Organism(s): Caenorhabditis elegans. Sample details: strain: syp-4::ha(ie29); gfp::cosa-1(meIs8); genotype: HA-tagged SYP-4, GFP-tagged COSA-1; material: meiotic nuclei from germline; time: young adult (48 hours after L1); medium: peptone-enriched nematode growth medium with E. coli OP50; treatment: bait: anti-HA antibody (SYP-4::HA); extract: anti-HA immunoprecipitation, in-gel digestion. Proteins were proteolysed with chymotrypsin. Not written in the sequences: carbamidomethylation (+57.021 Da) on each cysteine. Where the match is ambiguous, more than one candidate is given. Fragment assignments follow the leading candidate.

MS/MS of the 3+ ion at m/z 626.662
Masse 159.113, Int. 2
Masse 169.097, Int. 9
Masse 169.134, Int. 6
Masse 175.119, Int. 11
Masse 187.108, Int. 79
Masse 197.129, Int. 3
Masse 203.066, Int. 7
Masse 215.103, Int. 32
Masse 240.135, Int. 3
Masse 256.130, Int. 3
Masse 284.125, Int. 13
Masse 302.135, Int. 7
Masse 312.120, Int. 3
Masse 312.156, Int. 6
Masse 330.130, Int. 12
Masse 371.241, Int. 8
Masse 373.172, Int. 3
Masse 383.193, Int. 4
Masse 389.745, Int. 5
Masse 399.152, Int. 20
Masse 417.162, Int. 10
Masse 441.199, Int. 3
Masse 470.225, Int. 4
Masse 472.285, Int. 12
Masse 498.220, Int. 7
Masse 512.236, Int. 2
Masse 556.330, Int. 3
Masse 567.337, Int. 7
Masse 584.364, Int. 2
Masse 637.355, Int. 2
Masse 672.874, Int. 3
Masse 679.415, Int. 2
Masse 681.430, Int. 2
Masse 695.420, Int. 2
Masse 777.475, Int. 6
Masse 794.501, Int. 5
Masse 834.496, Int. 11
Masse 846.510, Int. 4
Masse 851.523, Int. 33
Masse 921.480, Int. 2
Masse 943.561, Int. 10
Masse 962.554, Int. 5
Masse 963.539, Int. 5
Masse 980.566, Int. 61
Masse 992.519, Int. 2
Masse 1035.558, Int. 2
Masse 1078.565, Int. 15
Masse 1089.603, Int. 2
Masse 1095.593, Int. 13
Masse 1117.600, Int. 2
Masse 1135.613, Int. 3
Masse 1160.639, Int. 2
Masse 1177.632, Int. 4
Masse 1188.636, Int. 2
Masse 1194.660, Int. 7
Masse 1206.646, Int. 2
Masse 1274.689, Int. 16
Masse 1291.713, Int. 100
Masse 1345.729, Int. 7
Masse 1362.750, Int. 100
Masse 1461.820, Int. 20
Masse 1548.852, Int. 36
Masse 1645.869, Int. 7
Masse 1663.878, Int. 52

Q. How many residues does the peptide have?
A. A total of 18 residues.

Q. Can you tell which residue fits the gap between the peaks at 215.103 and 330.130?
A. The gap is 115.027, which matches aspartate (D), residue mass 115.027.

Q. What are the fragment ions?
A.
175.119 y1
371.241 y3
584.364 y5
794.501 y7
851.523 y8
980.566 y9
1095.593 y10
1194.660 y11
1291.713 y12
1362.750 y13
1461.820 y14
1548.852 y15
1663.878 y16
215.103 b2
330.130 b3
417.162 b4
567.337 y5-NH3
777.475 y7-NH3
834.496 y8-NH3
962.554 y9-H2O
963.539 y9-NH3
1078.565 y10-NH3
1177.632 y11-NH3
1274.689 y12-NH3
637.355 y12-H2O++
1345.729 y13-NH3
672.874 y13-H2O++
1645.869 y16-H2O
312.120 b3-H2O
399.152 b4-H2O
498.220 b5-H2O
187.108 a2
302.135 a3
169.097 AP internal
169.134 PV-CO internal
197.129 PV internal
203.066 DS internal
284.125 EGP internal
312.156 PVD internal
373.172 DSVA internal
383.193 APVD internal
441.199 PVDE internal

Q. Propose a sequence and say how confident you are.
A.
  DVDSVAPVDEGPIGRPVR (prob. 99%)